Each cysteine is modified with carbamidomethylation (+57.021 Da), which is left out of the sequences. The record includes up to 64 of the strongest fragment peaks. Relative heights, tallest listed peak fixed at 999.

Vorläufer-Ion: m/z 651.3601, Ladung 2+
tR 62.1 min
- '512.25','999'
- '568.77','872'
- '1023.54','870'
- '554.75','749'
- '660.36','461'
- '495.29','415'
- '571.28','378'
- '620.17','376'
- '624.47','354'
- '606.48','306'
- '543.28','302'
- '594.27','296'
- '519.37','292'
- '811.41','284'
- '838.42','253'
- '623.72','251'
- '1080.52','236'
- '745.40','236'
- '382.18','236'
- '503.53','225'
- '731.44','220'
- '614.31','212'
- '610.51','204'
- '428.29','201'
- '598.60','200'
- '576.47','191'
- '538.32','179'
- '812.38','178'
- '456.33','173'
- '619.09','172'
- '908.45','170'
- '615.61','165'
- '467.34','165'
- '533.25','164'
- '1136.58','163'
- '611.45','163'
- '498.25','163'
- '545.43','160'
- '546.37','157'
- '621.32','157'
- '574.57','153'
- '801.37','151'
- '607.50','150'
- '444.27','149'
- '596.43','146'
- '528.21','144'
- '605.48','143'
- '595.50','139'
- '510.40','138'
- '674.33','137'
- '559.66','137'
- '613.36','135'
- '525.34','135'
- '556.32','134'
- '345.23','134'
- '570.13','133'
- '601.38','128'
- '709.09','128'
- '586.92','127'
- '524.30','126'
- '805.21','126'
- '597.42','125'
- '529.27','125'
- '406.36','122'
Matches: {"VDKIDAPVNAIF": "very strong"}
Molecular formula: C60H96N14O18 | Error: +2.3 ppm | Matched intensity: 32% | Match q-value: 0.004 | Precursor neutral mass: 1300.706 Da | Specificity: one end was not made by the enzyme
Fragment assignments: a4+ at 428.29, b4+ at 456.33, b10++ at 512.25, a5+ at 543.28, b11++ at 568.77, b5+ at 571.28, y6+ at 660.36, y7+ at 731.44, b8+ at 838.42, b10+ at 1023.54, b11+ at 1136.58

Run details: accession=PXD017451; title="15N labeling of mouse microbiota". Sample details: organism: Mus musculus gut microbiota; material: stool; treatment: 15N-labelled diet; mixture: labelled sample plus unlabelled day 0 reference. Digestion: trypsin. Measured on LTQ Orbitrap Elite (CID). The fragment scans are low resolution (about ±0.5 m/z).